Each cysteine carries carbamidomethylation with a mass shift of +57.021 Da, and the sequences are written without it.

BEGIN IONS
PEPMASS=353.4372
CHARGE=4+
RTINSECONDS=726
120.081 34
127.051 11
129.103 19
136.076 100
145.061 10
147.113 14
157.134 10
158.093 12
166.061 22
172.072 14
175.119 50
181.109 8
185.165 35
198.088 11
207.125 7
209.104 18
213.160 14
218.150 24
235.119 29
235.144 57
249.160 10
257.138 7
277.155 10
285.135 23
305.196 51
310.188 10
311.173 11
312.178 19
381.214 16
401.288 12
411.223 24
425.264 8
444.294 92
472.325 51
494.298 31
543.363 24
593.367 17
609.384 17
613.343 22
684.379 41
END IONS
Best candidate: SGNALFHASTLHR (confident, 99%)
Chemical formula: C61H95N21O18
Calculated mass: 1409.7164 Da
Precursor mass error: +2.3 ppm
Explained intensity: 23%
Cleavages seen: 7 of 12
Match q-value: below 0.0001
Organism: Homo sapiens
Peak identities: 120.081 (F immonium), 127.051 (b2-18), 145.061 (b2), 158.093 (y1-17), 175.119 (y1), 312.178 (y2), 411.223 (y7^2), 425.264 (y3), 613.343 (y5), 684.379 (y6)

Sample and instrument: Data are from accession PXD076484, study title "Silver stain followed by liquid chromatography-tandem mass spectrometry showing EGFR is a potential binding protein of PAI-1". The sample originates from Homo sapiens. Digested with trypsin. The spectra come from Q Exactive Plus, and fragmentation was by HCD.